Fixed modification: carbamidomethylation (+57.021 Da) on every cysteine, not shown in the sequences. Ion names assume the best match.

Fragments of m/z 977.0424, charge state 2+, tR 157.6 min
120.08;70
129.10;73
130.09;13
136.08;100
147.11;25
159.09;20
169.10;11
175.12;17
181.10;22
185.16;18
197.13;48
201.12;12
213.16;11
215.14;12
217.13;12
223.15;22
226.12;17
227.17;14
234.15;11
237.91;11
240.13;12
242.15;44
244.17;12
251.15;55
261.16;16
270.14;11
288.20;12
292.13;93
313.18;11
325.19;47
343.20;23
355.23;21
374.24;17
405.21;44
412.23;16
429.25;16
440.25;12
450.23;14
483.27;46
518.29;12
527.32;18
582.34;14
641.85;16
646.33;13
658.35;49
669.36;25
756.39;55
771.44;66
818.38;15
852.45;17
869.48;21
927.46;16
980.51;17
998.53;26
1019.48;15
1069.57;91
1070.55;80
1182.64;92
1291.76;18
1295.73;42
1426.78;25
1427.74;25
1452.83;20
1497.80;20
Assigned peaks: 147.11 -> y1, 412.23 -> y3, 483.27 -> y4, 669.36 -> y6, 756.39 -> y7, 869.48 -> y8, 998.53 -> y9, 1069.57 -> y10, 1182.64 -> y11, 1295.73 -> y12, 1426.78 -> y13, 1497.80 -> y14, 215.14 -> b2, 343.20 -> b3, 527.32 -> b5, 658.35 -> b6, 771.44 -> b7, 129.10 -> y1-H2O, 130.09 -> y1-NH3, 852.45 -> y8-NH3, 980.51 -> y9-H2O, 197.13 -> b2-H2O, 325.19 -> b3-H2O, 1452.83 -> b14-H2O, 201.12 -> int. IS, 227.17 -> int. LL, 242.15 -> int. QL, 429.25 -> int. LAML
Possible sequences:
- LTQLAMLLAEISSVAHQK | 0.99
Formula: C86H149N23O26S
Mass error: -3.2 ppm
Bond coverage: 14 of 17
Source protein: Protein angel homolog 2 (ANGEL2, Q5VTE6)
Residues: 322-339
Protein's organism: Homo sapiens
Neutral mass: 1952.070 Da
Residues whose order the peaks leave open: L1-T2, S13-V14, H16-Q17

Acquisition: Organism: Homo sapiens. Experimental condition: run type: fraction series; strain: HEK293; material: cells; dose: 1 mg peptide; fraction: 04. Enzymatic digestion was performed using trypsin. Which fragmentation method? HCD.